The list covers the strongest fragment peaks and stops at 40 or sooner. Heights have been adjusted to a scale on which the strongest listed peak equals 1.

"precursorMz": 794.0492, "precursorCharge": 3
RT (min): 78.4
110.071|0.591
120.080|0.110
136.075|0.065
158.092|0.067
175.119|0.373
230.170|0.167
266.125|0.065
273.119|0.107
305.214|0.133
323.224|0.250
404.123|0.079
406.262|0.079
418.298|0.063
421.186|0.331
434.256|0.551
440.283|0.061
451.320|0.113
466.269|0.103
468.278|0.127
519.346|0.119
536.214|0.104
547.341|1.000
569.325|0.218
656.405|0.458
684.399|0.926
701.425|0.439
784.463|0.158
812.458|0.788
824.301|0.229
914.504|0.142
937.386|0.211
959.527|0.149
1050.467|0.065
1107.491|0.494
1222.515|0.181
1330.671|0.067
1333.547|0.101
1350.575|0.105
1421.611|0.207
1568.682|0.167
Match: (tmtpro)-ELHQFAQDGLIC(cam)QDMDR
Estimated confidence: 99%
Modifications: a TMTpro tag on the N-terminus and carbamidomethylation on C12
Molecular formula: C94[13C]7H159N27[15N]2O33S2
Calculated monoisotopic mass: 2379.1272 Da
Error: -0.6 ppm
Explained intensity: 82%
Bond coverage: 14 of 16
Source protein: Nucleoporin NUP188 (Nup188, Q6ZQH8)
Position in protein: 292-308
Measured neutral mass: 2379.126 Da
Order not fixed by the main ion series: C12-Q13, M15-D16
Fragment ions: 110.07 Imm-H; 120.08 Imm-F; 158.09 y1-17; 175.12 y1; 266.13 internal HQ; 273.12 y2-17; 305.21 cleaved tag; 404.12 internal C(cam)QD; 406.26 a1; 421.19 y3; 434.26 b1; 519.35 a2; 536.21 y4; 547.34 b2; 656.41 a3; 684.40 b3; 784.46 a4; 812.46 b4; 824.30 y6; 937.39 y7; 959.53 b5; 1050.47 y8; 1107.49 y9; 1222.52 y10; 1330.67 b9; 1333.55 y11-17; 1350.58 y11; 1421.61 y12; 1568.68 y13

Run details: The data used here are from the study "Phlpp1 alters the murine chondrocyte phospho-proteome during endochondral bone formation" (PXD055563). Taxon: Mus musculus. Experimental condition: material: chondrocytes; extract: total protein (unenriched); fraction: 07. Cleavage enzyme: trypsin. MS used: Orbitrap Fusion Lumos.